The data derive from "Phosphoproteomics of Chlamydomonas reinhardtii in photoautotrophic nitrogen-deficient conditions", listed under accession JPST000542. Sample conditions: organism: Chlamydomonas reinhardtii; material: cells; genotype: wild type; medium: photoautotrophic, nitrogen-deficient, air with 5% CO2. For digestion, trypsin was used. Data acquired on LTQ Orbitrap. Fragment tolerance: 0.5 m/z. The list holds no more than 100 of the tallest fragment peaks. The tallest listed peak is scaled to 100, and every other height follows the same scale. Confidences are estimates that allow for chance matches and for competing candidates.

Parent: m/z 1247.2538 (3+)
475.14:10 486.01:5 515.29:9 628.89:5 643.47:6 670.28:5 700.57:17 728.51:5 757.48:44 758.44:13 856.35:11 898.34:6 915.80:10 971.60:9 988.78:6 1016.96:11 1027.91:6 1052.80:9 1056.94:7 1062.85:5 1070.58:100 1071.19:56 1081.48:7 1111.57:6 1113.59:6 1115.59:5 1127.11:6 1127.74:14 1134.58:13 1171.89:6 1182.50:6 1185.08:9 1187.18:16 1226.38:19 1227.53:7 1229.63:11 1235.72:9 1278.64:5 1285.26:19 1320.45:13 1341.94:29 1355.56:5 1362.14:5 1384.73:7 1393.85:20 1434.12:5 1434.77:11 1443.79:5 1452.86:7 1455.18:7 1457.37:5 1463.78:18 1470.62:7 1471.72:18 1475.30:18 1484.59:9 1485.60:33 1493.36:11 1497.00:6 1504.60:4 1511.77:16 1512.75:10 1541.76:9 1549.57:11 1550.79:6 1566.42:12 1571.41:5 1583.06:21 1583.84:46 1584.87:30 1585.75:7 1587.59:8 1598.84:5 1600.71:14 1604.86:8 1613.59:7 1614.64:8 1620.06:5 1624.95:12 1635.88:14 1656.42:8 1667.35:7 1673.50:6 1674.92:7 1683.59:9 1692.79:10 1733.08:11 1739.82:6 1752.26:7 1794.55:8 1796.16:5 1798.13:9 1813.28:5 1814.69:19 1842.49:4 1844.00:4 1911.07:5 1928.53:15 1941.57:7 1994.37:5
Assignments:
475.14 y4
643.47 y6
700.57 y7
757.48 y8
856.35 y9
1341.94 y14
1624.95 y17
1070.58 y22(2+)
1127.11 y23(2+)
1613.59 y32(2+)
515.29 b6
1111.57 b12
1226.38 b13
1600.71 b16
1549.57 b32(2+)
1470.62 b15-NH3
915.80 b19-H3PO4(2+)
1134.58 b23-H2O(2+)
1393.85 b29-H3PO4(2+)
1471.72 b31-H3PO4(2+)
1511.77 y16 or b31-H2O(2+)
1583.84 b16-NH3 or b34-H3PO4(2+)
758.44 y8 M+1
1227.53 b13 M+1
Putative peptide: QGGSGKPGGAS(+79.97)M(+15.99)DNFLPDDSTLGLVGESLVGGPATLNK
Probability correct: 55%
Also possible: QGGS(+79.97)GKPGGASM(+15.99)DNFLPDDSTLGLVGESLVGGPATLNK 40%
The peaks do not settle the modification site.